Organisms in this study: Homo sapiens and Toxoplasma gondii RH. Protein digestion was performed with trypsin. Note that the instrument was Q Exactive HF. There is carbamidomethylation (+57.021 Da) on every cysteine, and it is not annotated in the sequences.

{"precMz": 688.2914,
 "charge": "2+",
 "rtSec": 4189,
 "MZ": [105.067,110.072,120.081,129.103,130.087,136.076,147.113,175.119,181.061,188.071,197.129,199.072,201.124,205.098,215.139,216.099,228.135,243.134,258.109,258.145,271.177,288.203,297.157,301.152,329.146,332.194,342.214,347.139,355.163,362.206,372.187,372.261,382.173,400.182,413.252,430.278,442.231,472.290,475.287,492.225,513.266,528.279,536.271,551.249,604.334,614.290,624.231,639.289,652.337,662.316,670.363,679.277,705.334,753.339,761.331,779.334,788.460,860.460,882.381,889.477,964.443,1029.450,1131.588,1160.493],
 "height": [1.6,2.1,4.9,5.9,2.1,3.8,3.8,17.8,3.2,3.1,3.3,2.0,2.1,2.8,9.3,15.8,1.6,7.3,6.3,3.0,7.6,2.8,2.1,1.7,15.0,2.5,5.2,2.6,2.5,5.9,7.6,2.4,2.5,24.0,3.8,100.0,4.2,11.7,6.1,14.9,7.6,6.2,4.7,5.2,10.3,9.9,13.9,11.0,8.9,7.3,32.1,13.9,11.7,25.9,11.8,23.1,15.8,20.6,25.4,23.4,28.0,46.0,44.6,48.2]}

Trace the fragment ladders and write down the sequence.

Converting the precursor at m/z 688.2914 (2+) to neutral mass gives 1374.568 Da.

y ladder, starting at 19.018 for water plus a proton, read from the C-terminus:
y1 147.113: +128.095 = K
y3 332.194: +185.081 = possibly A + N, or G + Q
y4 492.225: +160.031 = C(+57.02)
y5 639.289: +147.064 = F
y6 753.339: +114.050 = N
y7 882.381: +129.042 = E
y8 1029.450: +147.069 = F
y9 1160.493: +131.043 = M
Delta mass, final y ion to intact peptide (MH+): 215.08 = possibly N + T, or Q + S

The b series is read from the N-terminus and starts from a proton (1.007):
b2 216.099: +215.092 = possibly N + T, or Q + S
b3 347.139: +131.040 = M

Sequence with mass gaps: [gap 215.092]MFENFC[gap 185.081]K.

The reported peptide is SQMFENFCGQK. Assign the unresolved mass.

215.092 = SQ (calculated 215.091)
185.081 = GQ (calculated 185.080)
The whole peptide comes to 1374.570 Da, against 1374.568 measured.

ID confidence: very strong
Annotated peaks: 147.113 [y(1)], 332.194 [y(3)], 492.225 [y(4)], 639.289 [y(5)], 753.339 [y(6)], 882.381 [y(7)], 1029.450 [y(8)], 1160.493 [y(9)], 216.099 [b(2)], 347.139 [b(3)], 129.103 [y(1)-H2O], 130.087 [y(1)-NH3], 258.145 [y(2)-NH3], 199.072 [b(2)-NH3], 120.081 [immonium F]